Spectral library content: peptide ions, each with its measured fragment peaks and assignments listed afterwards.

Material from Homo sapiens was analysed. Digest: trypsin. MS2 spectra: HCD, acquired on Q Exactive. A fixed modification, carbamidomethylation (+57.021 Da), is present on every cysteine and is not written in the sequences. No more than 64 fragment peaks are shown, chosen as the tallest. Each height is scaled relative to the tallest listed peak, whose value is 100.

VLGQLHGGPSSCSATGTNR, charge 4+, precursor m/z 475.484
pic 101.071 / 9 (imm. Q)
pic 102.055 / 10
pic 110.071 / 15 (imm. H)
pic 116.017 / 7
pic 120.081 / 14
pic 129.102 / 38
pic 130.086 / 9
pic 131.081 / 7 (internal SA-CO)
pic 133.043 / 25 (imm. C(cam))
pic 136.076 / 11
pic 139.050 / 6
pic 147.113 / 17
pic 157.061 / 6
pic 159.076 / 7 (internal SA)
pic 173.092 / 6 (internal AT)
pic 173.128 / 7
pic 175.119 / 19 (y1)
pic 183.055 / 8
pic 185.165 / 75 (a2)
pic 186.087 / 6 (internal GQ)
pic 186.124 / 7
pic 201.123 / 6
pic 213.087 / 6
pic 213.159 / 28 (b2)
pic 234.123 / 5
pic 257.160 / 6
pic 258.145 / 11
pic 265.638 / 7 (y5-H2O 2+)
pic 272.135 / 9 (y2-NH3)
pic 275.171 / 9
pic 289.162 / 7 (y2)
pic 329.181 / 5
pic 390.209 / 11 (y3)
pic 391.192 / 11
pic 429.220 / 6 (y4-H2O)
pic 436.229 / 8 (internal GQLH)
pic 447.230 / 60 (y4)
pic 453.245 / 7
pic 464.753 / 8 (b10-H2O 2+)
pic 502.223 / 7
pic 519.252 / 11
pic 530.267 / 6 (y5-H2O)
pic 548.278 / 100 (y5)
pic 550.273 / 10
pic 563.312 / 6
pic 601.304 / 17 (y6-H2O)
pic 619.315 / 27 (y6)
pic 663.352 / 6
pic 688.266 / 6
pic 688.334 / 30 (y7-H2O)
pic 706.347 / 27 (y7)
pic 716.346 / 14
pic 732.464 / 6
pic 734.356 / 12
pic 762.426 / 7 (b8)
pic 785.367 / 7
pic 803.377 / 15
pic 821.391 / 8
pic 848.363 / 8 (y8-H2O)
pic 872.398 / 8
pic 890.412 / 6
pic 895.521 / 6
pic 916.463 / 5
pic 959.432 / 10
Conf.: 99%

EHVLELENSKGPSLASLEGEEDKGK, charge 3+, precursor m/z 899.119
pic 110.071 / 10 (imm. H)
pic 129.102 / 27 (y1-H2O)
pic 204.134 / 14 (y2)
pic 216.134 / 5 (internal SK)
pic 221.103 / 16
pic 237.134 / 5 (internal HV)
pic 239.113 / 6 (a2)
pic 243.133 / 5 (internal LE)
pic 249.098 / 62 (b2-H2O)
pic 250.082 / 7
pic 267.108 / 100 (b2)
pic 320.171 / 5
pic 332.228 / 21 (y3)
pic 348.166 / 33 (b3-H2O)
pic 366.176 / 80 (b3)
pic 378.213 / 4
pic 433.254 / 5
pic 447.255 / 9 (y4)
pic 461.250 / 11 (b4-H2O)
pic 479.260 / 14 (b4)
pic 576.298 / 7 (y5)
pic 590.291 / 18 (b5-H2O)
pic 608.302 / 19 (b5)
pic 703.375 / 6 (b6-H2O)
pic 721.386 / 11 (b6)
pic 758.878 / 7 (y15 2+)
pic 759.379 / 9 (y15 2+ M+1)
pic 762.360 / 27 (y7)
pic 814.413 / 4 (y16-NH3 2+)
pic 823.425 / 8
pic 832.419 / 5 (b7-H2O)
pic 850.426 / 11 (b7)
pic 856.436 / 12
pic 866.938 / 5
pic 887.443 / 6
pic 891.403 / 17 (y8)
pic 893.448 / 33 (p-NH3 3+)
pic 923.461 / 5 (y18 2+)
pic 923.962 / 12
pic 964.469 / 5 (b8)
pic 979.476 / 7 (y19-NH3 2+)
pic 987.982 / 7 (y19 2+)
pic 988.483 / 19
pic 1004.487 / 10 (y9)
pic 1044.523 / 12 (y20 2+)
pic 1045.025 / 34
pic 1051.505 / 7 (b9)
pic 1091.519 / 27 (y10)
pic 1100.039 / 4 (y21-H2O 2+)
pic 1100.540 / 11 (y21-NH3 2+)
pic 1109.046 / 11 (y21 2+)
pic 1109.546 / 35
pic 1157.082 / 13 (y22-NH3 2+)
pic 1162.557 / 22 (y11)
pic 1165.586 / 22 (y22 2+)
pic 1166.088 / 73
pic 1206.616 / 7 (y23-NH3 2+)
pic 1215.121 / 12 (y23 2+)
pic 1215.622 / 59
pic 1275.639 / 6 (y12)
pic 1459.724 / 9 (y14)
pic 1460.727 / 10 (y14 M+1)
pic 1516.747 / 21 (y15)
pic 1517.749 / 26 (y15 M+1)
Conf.: 99%